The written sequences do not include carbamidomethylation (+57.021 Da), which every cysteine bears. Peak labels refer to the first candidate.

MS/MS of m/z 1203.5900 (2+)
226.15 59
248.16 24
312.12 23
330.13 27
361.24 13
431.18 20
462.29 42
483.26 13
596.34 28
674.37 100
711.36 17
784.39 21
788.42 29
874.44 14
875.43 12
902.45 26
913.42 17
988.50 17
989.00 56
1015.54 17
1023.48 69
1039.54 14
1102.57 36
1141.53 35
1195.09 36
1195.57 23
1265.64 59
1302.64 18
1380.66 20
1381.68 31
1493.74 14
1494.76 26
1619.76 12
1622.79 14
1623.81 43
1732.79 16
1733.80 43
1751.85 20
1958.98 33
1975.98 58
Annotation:
248.16 → y2
361.24 → y3
462.29 → y4
674.37 → y6
788.42 → y7
902.45 → y8
1015.54 → y9
1102.57 → y10
1265.64 → y11
1380.66 → y12
1493.74 → y13
1622.79 → y14
1975.98 → y17
988.50 → y17(2+)
330.13 → b3
431.18 → b4
784.39 → b7
913.42 → b8
1141.53 → b10
1732.79 → b15
1023.48 → b18(2+)
1733.80 → y15-NH3
1958.98 → y17-NH3
312.12 → b3-H2O
1195.09 → p-NH3(2+)
226.15 → internal PK
483.26 → internal PKQE
596.34 → internal PKQEI
711.36 → internal PKQEID
Peptide matches:
1. [Acetyl]-ASETPKQEIDYSLNNPDTLTK	99%
PTMs: acetylation on the N-terminus
Elemental formula: C103H164N26O40
From protein: Curved DNA-binding protein (SMACR_01860, A0A8S8ZYR5)
Protein positions: 2-22
Taxon: Sordaria macrospora
Observed mass: 2405.165 Da

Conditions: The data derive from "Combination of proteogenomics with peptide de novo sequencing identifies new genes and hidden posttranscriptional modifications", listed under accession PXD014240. The sample originates from Sordaria macrospora. Sample conditions: strain: R19027 (wild type); genotype: wild type; genome: PRJNA391581; material: mycelium; time: 7 days; medium: BMM liquid medium; method: trypsin digestion, pH 8. Proteins were digested with trypsin.